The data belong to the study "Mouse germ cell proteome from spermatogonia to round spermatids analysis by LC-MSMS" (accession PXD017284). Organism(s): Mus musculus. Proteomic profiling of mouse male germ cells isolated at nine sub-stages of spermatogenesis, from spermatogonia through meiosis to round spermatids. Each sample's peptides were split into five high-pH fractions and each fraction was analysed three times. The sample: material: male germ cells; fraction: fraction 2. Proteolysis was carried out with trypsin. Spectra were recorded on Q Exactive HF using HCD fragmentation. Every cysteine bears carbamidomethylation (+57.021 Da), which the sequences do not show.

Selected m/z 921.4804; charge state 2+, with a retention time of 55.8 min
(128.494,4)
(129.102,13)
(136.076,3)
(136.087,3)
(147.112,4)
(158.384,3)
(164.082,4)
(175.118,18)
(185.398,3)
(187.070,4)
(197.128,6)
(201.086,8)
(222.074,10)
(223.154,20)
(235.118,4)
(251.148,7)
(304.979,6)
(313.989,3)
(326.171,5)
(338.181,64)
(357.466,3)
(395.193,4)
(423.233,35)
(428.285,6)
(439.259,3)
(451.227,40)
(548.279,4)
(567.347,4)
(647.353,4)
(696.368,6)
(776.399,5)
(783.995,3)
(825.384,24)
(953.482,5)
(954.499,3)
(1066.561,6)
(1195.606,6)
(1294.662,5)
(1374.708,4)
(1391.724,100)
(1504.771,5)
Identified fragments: 175.118 y(1) +R; 338.181 y(2) +Y; 825.384 y(6); 953.482 y(7) +K; 1066.561 y(8) +L; 1195.606 y(9) +E; 1294.662 y(10) +V; 1391.724 y(11) +P; 696.368 y(11)^2; 201.086 b(2) +AE; 451.227 b(4) +LH; 548.279 b(5) +P; 647.353 b(6) +V; 776.399 b(7) +E; 1504.771 b(13); 1374.708 y(11)-17; 423.233 a(4); 197.128 internal-PV; 223.154 internal-LH-28; 235.118 internal-HP; 251.148 internal-LH; 326.171 internal-PVE; 567.347 internal-PVELK; 136.076 Imm-Y
Candidates:
  AELHPVELKPFQDYR (confidence 90%)
Elemental formula: C85H128N22O24
Calculated mass: 1840.9472 Da
Error: -0.5 ppm
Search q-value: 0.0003
Source protein: Protein PRRC2A (Prrc2a, Q7TSC1)
Species: Mus musculus
Observed mass: 1840.946 Da